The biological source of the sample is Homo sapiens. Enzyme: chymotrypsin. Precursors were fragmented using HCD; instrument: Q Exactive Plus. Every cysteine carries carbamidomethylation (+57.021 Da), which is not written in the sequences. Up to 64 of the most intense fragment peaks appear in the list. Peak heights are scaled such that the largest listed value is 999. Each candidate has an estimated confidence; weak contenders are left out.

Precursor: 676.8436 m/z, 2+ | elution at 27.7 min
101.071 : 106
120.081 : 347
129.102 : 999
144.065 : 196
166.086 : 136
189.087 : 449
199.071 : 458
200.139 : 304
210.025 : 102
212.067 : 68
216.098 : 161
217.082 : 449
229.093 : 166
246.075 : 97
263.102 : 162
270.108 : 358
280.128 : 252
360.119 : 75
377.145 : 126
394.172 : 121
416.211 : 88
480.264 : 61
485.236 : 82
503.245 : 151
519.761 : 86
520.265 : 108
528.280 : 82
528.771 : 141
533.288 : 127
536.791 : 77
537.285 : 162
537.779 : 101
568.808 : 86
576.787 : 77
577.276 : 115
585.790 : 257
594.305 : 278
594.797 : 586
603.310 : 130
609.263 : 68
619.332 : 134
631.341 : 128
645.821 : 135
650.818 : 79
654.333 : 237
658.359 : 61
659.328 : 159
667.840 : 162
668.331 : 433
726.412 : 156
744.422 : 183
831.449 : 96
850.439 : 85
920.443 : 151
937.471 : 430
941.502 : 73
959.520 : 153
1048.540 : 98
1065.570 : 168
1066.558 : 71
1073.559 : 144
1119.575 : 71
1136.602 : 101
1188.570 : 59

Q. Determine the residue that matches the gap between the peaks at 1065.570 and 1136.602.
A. The gap amounts to 71.032; the matching residue is alanine (A) at residue mass 71.037.

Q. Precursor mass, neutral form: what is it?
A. 1351.673 Da, found by subtracting 1.00728 from the m/z and multiplying the difference by 2.

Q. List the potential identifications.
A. DTAKSKLSQNNF (0.99)

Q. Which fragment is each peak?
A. 166.086 (y1) | 280.128 (y2) | 394.172 (y3) | 609.263 (y5) | 850.439 (y7) | 937.471 (y8) | 1065.570 (y9) | 533.288 (y9++) | 1136.602 (y10) | 568.808 (y10++) | 619.332 (y11++) | 217.082 (b2) | 416.211 (b4) | 503.245 (b5) | 631.341 (b6) | 744.422 (b7) | 831.449 (b8) | 959.520 (b9) | 480.264 (b9++) | 1073.559 (b10) | 537.285 (b10++) | 594.305 (b11++) | 263.102 (y2-NH3) | 377.145 (y3-NH3) | 920.443 (y8-NH3) | 1048.540 (y9-NH3) | 1119.575 (y10-NH3) | 199.071 (b2-H2O) | 270.108 (b3-H2O) | 485.236 (b5-H2O) | 726.412 (b7-H2O) | 941.502 (b9-H2O) | 528.280 (b10-H2O++) | 528.771 (b10-NH3++) | 585.790 (b11-NH3++) | 189.087 (a2) | 667.840 (parent-H2O++) | 668.331 (parent-NH3++) | 200.139 (int AK) | 216.098 (int SQ) | 229.093 (int NN) | 101.071 (imm(Q)) | 120.081 (imm(F))

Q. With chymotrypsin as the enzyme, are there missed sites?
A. missed=1; after L7.

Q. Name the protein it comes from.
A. Non-selective voltage-gated ion channel VDAC3 (VDAC3, Q9Y277), residues 158 to 169.

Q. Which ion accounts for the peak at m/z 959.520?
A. m/z 959.520 is identified as b9, representing the first 9 residues (DTAKSKLSQ), charge 1+.

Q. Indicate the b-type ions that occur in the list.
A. b2, b4, b5, b6, b7, b8, b9, b10 and b11.